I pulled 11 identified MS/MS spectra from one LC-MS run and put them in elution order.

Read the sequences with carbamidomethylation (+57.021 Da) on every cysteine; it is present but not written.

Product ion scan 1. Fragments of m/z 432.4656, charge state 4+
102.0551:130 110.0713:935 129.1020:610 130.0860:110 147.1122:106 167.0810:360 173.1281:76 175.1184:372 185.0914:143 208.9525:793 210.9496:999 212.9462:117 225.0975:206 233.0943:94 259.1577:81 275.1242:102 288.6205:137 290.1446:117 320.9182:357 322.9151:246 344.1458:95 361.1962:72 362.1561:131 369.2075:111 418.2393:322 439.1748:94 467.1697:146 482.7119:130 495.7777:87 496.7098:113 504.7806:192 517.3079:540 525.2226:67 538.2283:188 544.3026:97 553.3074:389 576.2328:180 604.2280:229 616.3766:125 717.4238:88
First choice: EMSHHPPGHTVVKDR, 0.99
PTMs: none; Chemical formula: C73H115N25O22S; Matched intensity: 50%; Source protein: Sarcoplasmic reticulum histidine-rich calcium-binding protein (HRC, P23327); Position in protein: 460-474
Peaks accounted for:
102.06 → a1+
110.07 → Imm-H
175.12 → y1+
225.10 → int SH
233.09 → a2+
259.16 → y4++
275.12 → int HH
290.14 → y2+
344.15 → int SHH-H2O
362.16 → int SHH
369.21 → y10+++
418.24 → y3+
467.17 → b4-H2O+
495.78 → y9-H2O++
496.71 → b9-H2O++
504.78 → y9++
517.31 → y4+
544.30 → y10-H2O++
553.31 → y10++
604.23 → b5-H2O+
616.38 → y5+
717.42 → y6+

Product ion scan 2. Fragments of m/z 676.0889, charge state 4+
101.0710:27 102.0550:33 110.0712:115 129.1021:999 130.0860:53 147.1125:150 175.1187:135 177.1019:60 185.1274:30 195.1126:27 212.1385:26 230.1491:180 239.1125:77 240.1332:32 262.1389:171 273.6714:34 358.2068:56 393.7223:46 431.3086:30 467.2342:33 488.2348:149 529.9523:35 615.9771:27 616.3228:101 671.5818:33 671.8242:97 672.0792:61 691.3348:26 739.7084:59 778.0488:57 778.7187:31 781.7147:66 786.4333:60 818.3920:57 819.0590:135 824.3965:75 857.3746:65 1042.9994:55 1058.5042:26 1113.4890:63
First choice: TKQVEKNDDDQKIEQDGIKPEDK selected as M+1, 0.90
PTMs: none; Chemical formula: C112H186N32O45; Matched intensity: 64%; Source protein: Neuromodulin (GAP43, P17677); Position in protein: 8-30
Peaks accounted for:
101.07 → Imm-Q
102.06 → Imm-E
129.10 → y1-H2O+
130.09 → y1-NH3+
147.11 → y1+
212.14 → b2-H2O+
230.15 → b2+
262.14 → y2+
358.21 → b3+
393.72 → y7++
488.23 → y4+
616.32 → y5+
671.58 → precursor-NH3++++
781.71 → y20+++
786.43 → y7+
824.40 → y21+++
1043.00 → b18++
1058.50 → b9+

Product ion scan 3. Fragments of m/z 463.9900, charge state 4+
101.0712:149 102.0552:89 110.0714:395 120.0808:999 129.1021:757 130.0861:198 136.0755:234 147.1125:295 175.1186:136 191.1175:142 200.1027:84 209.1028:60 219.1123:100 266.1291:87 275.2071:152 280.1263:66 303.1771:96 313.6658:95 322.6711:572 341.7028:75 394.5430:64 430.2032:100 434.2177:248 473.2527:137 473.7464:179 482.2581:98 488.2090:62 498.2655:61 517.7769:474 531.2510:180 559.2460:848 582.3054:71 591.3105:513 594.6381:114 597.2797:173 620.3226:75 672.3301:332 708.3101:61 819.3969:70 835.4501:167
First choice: ASRDEIFAQSKESEKK, 0.99
PTMs: none; Chemical formula: C78H129N23O29; Matched intensity: 74%; Source protein: Myosin-10 (MYH10, P35580); Position in protein: 1666-1681
Peaks accounted for:
101.07 → Imm-Q
102.06 → Imm-E
120.08 → Imm-F
129.10 → y1-H2O+
130.09 → y1-NH3+
147.11 → y1+
191.12 → int FA-CO
200.10 → int AQ
219.11 → int FA
275.21 → y2+
280.13 → b5++
394.54 → y10+++
430.20 → b4+
473.25 → y8-H2O++
473.75 → y8-NH3++
482.26 → y8++
488.21 → int SRDE
517.78 → y9++
531.25 → a5+
559.25 → b5+
582.31 → y10-H2O++
591.31 → y10++
594.64 → y15+++
620.32 → y5+
672.33 → b6+
819.40 → b7+
835.45 → y7+

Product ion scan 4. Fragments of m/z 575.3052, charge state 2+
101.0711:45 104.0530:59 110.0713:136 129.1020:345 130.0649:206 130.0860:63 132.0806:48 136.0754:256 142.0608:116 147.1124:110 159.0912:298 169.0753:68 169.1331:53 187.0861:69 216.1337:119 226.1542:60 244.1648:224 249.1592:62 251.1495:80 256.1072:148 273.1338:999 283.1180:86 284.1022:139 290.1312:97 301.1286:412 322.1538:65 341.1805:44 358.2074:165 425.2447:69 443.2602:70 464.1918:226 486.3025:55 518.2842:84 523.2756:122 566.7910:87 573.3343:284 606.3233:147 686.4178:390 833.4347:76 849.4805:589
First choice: NWYISKNPK, 0.99
PTMs: none; Chemical formula: C54H80N14O14; Matched intensity: 76%; Source protein: Collagen alpha-1(I) chain (COL1A1, P02452); Position in protein: 1311-1319
Peaks accounted for:
129.10 → y1-H2O+
130.09 → y1-NH3+
136.08 → Imm-Y
147.11 → y1+
159.09 → Imm-W
216.13 → int SK
226.15 → y2-H2O+
244.16 → y2+
273.13 → a2+
283.12 → b2-H2O+
284.10 → b2-NH3+
301.13 → b2+
341.18 → y3-NH3+
358.21 → y3+
425.24 → y7++
443.26 → int ISKN
464.19 → b3+
486.30 → y4+
518.28 → y8++
566.79 → precursor-NH3++
573.33 → y5+
686.42 → y6+
849.48 → y7+

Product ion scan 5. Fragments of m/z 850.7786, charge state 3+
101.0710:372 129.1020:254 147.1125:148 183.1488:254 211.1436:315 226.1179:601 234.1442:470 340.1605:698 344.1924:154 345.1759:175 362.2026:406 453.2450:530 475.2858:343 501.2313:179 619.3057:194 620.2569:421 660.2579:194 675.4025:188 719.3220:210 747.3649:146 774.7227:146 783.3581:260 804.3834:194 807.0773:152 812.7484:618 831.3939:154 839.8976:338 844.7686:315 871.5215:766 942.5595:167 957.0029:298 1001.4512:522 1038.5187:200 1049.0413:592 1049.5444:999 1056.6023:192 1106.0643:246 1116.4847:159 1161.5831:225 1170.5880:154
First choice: IPQNPSPHTHQQQNAPVTVIQSK selected as M+1, 0.90
PTMs: none; Chemical formula: C110H177N35O35; Matched intensity: 80%; Source protein: AT-rich interactive domain-containing protein 2 (ARID2, Q68CP9); Position in protein: 684-706
Peaks accounted for:
101.07 → Imm-Q
129.10 → y1-H2O+
147.11 → y1+
183.15 → a2+
211.14 → b2+
226.12 → int PQ
234.14 → y2+
340.16 → int PQN
344.19 → y3-H2O+
345.18 → y3-NH3+
362.20 → y3+
453.25 → b4+
475.29 → y4+
619.31 → b11++
675.40 → y6+
747.36 → b13++
804.38 → b14++
812.75 → y22+++
831.39 → b15-NH3++
839.90 → b15++
844.77 → precursor-NH3+++
871.52 → y8+
942.56 → y9+
957.00 → y17++
1049.04 → y19++
1049.54 → y19++ 13C
1056.60 → y10+
1106.06 → y20++
1161.58 → y21-NH3++

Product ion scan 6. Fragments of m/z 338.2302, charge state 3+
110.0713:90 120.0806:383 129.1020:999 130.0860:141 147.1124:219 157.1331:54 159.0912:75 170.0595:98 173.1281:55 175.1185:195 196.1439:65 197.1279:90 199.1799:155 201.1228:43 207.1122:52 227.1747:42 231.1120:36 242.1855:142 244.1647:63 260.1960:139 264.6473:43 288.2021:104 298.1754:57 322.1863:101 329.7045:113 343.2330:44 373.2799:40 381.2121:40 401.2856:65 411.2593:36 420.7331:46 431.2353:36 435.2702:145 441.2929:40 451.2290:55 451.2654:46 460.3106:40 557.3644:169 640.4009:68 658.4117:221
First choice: ILKTPSILK, 0.99
PTMs: none; Chemical formula: C48H89N11O12; Matched intensity: 55%; Source protein: Derlin-2 (DERL2, Q9GZP9); Position in protein: 198-206
Peaks accounted for:
129.10 → y1-H2O+
130.09 → y1-NH3+
147.11 → y1+
199.18 → a2+
227.17 → b2+
242.19 → y2-H2O+
260.20 → y2+
298.18 → int PSI
343.23 → int LKT
373.28 → y3+
411.26 → int PSIL
441.29 → y8-H2O++
460.31 → y4+
557.36 → y5+
640.40 → b6+
658.41 → y6+

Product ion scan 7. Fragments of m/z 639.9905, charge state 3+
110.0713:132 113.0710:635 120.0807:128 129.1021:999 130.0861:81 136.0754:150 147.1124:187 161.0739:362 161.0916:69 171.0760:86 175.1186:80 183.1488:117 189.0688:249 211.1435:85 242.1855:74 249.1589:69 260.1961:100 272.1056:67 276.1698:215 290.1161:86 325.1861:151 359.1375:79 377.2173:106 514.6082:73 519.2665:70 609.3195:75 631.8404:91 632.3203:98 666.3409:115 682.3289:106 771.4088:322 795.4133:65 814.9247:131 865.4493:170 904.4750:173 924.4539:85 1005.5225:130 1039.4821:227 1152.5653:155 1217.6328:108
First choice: GMTSPINPYKDHMSVLK, 0.90
PTMs: none; Chemical formula: C84H136N22O25S2; Matched intensity: 56%; Source protein: Zinc finger E-box-binding homeobox 2 (ZEB2, O60315); Position in protein: 644-660
Peaks accounted for:
110.07 → Imm-H
129.10 → y1-H2O+
130.09 → y1-NH3+
136.08 → Imm-Y
147.11 → y1+
161.07 → a2+
189.07 → b2+
242.19 → y2-H2O+
260.20 → y2+
272.11 → b3-H2O+
290.12 → b3+
325.19 → int PIN
359.14 → b4-H2O+
609.32 → y10++
666.34 → y11++
771.41 → y13++
814.92 → y14++
865.45 → y15++
1217.63 → y10+

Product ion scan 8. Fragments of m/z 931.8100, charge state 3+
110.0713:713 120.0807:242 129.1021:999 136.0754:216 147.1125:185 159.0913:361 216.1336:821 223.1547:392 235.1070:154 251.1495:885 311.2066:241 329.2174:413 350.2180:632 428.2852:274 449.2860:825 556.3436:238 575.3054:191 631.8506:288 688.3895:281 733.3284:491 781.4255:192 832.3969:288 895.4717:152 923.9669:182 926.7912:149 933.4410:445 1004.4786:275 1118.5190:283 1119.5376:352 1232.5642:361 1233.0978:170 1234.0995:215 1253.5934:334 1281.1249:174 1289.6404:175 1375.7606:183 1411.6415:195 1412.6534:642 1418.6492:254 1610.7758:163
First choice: SKIVGAPMHDLLLWNNATVTTCHSK, 0.99
PTMs: only the fixed ones; Chemical formula: C122H197N35O36S2; Matched intensity: 63%; Source protein: C-1-tetrahydrofolate synthase, cytoplasmic (MTHFD1, P11586); Position in protein: 174-198
Peaks accounted for:
110.07 → Imm-H
129.10 → y1-H2O+
147.11 → y1+
159.09 → Imm-W
216.13 → b2+
311.21 → b3-H2O+
329.22 → b3+
428.29 → b4+
556.34 → b6+
575.31 → b11++
631.85 → b12++
688.39 → b13++
733.33 → y6+
781.43 → b14++
832.40 → y7+
895.47 → b16++
933.44 → y8+
1004.48 → y9+
1118.52 → y10+
1119.54 → y19++
1232.56 → y11+
1233.10 → y22++
1281.12 → y23-NH3++
1289.64 → y23++
1375.76 → b13+
1418.65 → y12+

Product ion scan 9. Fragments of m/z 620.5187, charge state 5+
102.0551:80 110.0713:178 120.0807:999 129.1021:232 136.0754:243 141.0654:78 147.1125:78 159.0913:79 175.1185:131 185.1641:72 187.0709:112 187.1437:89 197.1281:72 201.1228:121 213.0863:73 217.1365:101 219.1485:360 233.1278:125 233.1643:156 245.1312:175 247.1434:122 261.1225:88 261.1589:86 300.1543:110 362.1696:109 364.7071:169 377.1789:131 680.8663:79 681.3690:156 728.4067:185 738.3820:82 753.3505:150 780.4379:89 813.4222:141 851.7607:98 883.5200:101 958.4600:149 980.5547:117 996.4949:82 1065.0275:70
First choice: ADIFVDPVLHTACALDIKHHCAAITPGR, 0.90
PTMs: only the fixed ones; Chemical formula: C136H216N40O39S2; Matched intensity: 37%; Source protein: Golgi apparatus protein 1 (GLG1, Q92896); Position in protein: 1059-1086
Peaks accounted for:
110.07 → Imm-H
120.08 → Imm-F
175.12 → y1+
187.07 → b2+
300.15 → b3+
362.17 → int FVD
680.87 → y12++
738.38 → y13++
813.42 → y22+++
851.76 → y23+++
996.49 → y18++
1065.03 → y19++

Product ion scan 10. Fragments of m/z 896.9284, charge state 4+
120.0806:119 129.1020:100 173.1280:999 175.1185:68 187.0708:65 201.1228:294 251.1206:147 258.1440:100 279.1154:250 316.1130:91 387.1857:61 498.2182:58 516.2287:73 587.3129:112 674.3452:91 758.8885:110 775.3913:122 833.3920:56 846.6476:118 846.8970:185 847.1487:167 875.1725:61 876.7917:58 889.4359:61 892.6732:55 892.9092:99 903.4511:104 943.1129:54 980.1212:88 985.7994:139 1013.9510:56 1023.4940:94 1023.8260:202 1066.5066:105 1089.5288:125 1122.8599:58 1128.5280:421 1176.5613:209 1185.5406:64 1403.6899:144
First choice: SLGEEIQESLKTLENQSHETLERENQECPR selected as M+1, 0.90
PTMs: only the fixed ones; Chemical formula: C146H239N45O58S; Matched intensity: 64%; Source protein: Nestin (NES, P48681); Position in protein: 548-577
Peaks accounted for:
173.13 → a2+
175.12 → y1+
187.07 → int GE
201.12 → b2+
258.14 → b3+
316.11 → int GEE
387.19 → b4+
498.22 → b5-H2O+
516.23 → b5+
833.39 → y20+++
846.65 → y28++++
846.90 → y28++++ 13C
847.15 → y28++++ 13C2
892.91 → y14++
943.11 → y23+++
985.80 → y24+++
1013.95 → y16++
1023.49 → y25+++
1023.83 → y25+++ 13C
1066.51 → y26+++
1128.53 → y28+++
1185.54 → y19++

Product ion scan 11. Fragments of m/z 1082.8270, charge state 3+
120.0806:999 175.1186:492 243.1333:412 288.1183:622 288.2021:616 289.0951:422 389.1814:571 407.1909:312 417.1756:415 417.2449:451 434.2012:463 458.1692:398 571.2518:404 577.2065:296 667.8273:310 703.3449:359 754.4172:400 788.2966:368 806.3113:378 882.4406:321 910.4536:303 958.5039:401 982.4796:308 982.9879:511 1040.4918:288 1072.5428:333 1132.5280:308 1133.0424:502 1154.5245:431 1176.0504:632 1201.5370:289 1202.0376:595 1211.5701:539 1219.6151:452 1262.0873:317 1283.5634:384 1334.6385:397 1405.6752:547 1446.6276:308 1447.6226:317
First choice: EGTFCQTASGQDGSGPFLADFNGFSHLELR selected as M+1, 0.90
PTMs: only the fixed ones; Chemical formula: C141H205N39O48S; Matched intensity: 69%; Source protein: Agrin (AGRN, O00468); Position in protein: 1620-1649
Peaks accounted for:
120.08 → Imm-F
175.12 → y1+
243.13 → int LE
288.12 → b3+
288.20 → y2+
289.10 → int CQ
389.18 → int SGPF
417.18 → b4-H2O+
417.24 → y3+
577.21 → b5-H2O+
667.83 → y11++
703.34 → y12++
754.42 → y6+
806.31 → b7-H2O+
910.45 → y16++
958.50 → y8+
982.48 → y18++
982.99 → y18++ 13C
1072.54 → y9+
1132.53 → y21++
1176.05 → y22++
1211.57 → y23++
1219.62 → y10+
1262.09 → y24++
1334.64 → y11+
1405.68 → y12+

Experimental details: Taxonomy: Homo sapiens. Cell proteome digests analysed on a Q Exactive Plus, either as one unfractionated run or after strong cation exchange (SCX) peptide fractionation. The sample: method: strong cation exchange fractionation; extract: strong cation exchange peptide fraction; fraction: SCX fraction X. Proteolysis: trypsin. The data were collected using HCD fragmentation.